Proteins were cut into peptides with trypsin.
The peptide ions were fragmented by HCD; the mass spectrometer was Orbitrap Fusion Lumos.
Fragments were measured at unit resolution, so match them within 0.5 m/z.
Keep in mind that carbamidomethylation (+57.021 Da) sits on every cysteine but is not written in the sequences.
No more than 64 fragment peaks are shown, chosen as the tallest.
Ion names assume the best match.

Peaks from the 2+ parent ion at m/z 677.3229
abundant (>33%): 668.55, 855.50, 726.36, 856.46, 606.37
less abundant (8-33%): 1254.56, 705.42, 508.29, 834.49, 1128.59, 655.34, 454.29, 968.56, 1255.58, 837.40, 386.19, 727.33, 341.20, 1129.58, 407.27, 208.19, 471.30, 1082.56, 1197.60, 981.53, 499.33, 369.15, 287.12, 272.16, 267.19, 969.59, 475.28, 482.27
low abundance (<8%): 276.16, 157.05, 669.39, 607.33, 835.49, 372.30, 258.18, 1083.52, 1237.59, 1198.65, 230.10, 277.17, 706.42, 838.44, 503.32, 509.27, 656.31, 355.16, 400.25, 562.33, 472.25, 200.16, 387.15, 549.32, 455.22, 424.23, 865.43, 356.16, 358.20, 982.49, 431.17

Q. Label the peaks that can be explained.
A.
y2 276.16
y3 407.27
y4 508.29
y5 655.34
y6 726.36
y7 855.50
y8 968.56
y9 1082.56
y10 1197.60
y11 1254.56
b2 157.05
b3 272.16
b4 386.19
b5 499.33
y2-H2O 258.18
y7-H2O 837.40
y11-NH3 1237.59
b4-NH3 369.15
b5-NH3 482.27
a4 358.20
a5 471.30
precursor-H2O(2+) 668.55
b4 13C 387.15
y4 13C 509.27
y5 13C 656.31
y6 13C 727.33
y7 13C 856.46
y8 13C 969.59
y9 13C 1083.52
y10 13C 1198.65
y11 13C 1255.58

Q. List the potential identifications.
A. VGDNIEAFTMEK, 99%